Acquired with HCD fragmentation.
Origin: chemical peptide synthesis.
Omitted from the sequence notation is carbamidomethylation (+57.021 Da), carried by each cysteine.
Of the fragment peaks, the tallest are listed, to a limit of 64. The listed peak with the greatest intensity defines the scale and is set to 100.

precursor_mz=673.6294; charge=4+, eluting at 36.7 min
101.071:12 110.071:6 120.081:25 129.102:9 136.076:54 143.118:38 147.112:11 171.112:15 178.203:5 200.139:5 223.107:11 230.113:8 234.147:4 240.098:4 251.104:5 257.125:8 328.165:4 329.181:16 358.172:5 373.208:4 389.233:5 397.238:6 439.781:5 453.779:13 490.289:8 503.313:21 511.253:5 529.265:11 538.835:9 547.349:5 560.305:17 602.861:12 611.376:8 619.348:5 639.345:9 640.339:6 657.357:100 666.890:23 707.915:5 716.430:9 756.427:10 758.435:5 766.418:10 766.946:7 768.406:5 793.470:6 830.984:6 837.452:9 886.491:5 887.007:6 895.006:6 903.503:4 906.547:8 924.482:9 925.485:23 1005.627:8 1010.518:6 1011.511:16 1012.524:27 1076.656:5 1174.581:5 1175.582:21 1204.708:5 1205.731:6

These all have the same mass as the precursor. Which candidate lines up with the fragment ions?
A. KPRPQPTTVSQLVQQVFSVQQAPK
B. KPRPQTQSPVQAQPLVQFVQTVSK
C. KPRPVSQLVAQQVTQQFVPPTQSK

C
The b and y ions that match come to 1 for A, 2 for B and 22 for C.

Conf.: 0.99
Annotated peaks:
* 147.112 = y1
* 234.147 = y2
* 560.305 = y5
* 657.357 = y6
* 329.181 = y6^2+
* 756.427 = y7
* 903.503 = y8
* 793.470 = b7
* 397.238 = b7^2+
* 906.547 = b8
* 453.779 = b8^2+
* 1005.627 = b9
* 503.313 = b9^2+
* 1076.656 = b10
* 538.835 = b10^2+
* 1204.708 = b11
* 602.861 = b11^2+
* 666.890 = b12^2+
* 716.430 = b13^2+
* 766.946 = b14^2+
* 830.984 = b15^2+
* 895.006 = b16^2+
* 129.102 = y1-H2O
* 639.345 = y6-H2O
* 640.339 = y6-NH3
* 707.915 = b13-NH3^2+
* 758.435 = b14-NH3^2+
* 886.491 = b16-NH3^2+
* 143.118 = int. VA-CO
* 171.112 = int. VA
* 230.113 = int. TQ
* 257.125 = int. QQ
* 358.172 = int. TQQ
* 511.253 = int. PPTQS
* 101.071 = imm Q
* 120.081 = imm F